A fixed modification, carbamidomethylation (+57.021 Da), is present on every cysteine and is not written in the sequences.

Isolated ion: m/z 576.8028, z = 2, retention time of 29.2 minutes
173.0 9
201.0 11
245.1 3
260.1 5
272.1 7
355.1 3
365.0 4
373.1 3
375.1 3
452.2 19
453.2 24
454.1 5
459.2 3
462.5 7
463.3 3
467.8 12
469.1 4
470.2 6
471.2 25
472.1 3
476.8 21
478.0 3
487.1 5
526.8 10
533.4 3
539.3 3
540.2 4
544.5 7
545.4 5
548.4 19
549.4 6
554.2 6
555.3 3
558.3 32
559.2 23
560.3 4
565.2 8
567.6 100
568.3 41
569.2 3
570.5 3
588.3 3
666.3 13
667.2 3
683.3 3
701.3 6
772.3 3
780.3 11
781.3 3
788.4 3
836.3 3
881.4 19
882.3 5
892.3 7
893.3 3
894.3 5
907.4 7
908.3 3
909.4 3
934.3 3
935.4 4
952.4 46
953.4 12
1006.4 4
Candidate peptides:
#1 SLATNTLSSMK, probability 99%
Mods: none
Molecular formula: C47H85N13O18S
Theoretical neutral mass: 1151.5856 Da
Precursor error: +4.7 ppm
Share of listed intensity explained: 56%
Bond coverage: 8 of 10
Residues the ladder does not order: S1-L2, S9-M10
Explained peaks:
173.0	a2
201.0	b2
260.1	y2-H2O
272.1	b3
355.1	b4-H2O
365.0	y3
373.1	b4
452.2	y4
459.2	a5
467.8	y9-H2O++
469.1	b5-H2O
470.2	b5-NH3
476.8	y9++
487.1	b5
565.2	y5
567.6	parent-H2O++
588.3	b6
666.3	y6
667.2	y6 isotope
683.3	b7-H2O
701.3	b7
780.3	y7
781.3	y7 isotope
788.4	b8
881.4	y8
882.3	y8 isotope
934.3	y9-H2O
935.4	y9-NH3
952.4	y9
953.4	y9 isotope
1006.4	b10

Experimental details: Experimental condition: run type: standard; material: synthetic tryptic peptide pool. Fragmentation: CID; instrument: Orbitrap Fusion ETD. Expect fragment mass errors of up to 0.5 m/z. Sample: chemically synthesised peptides.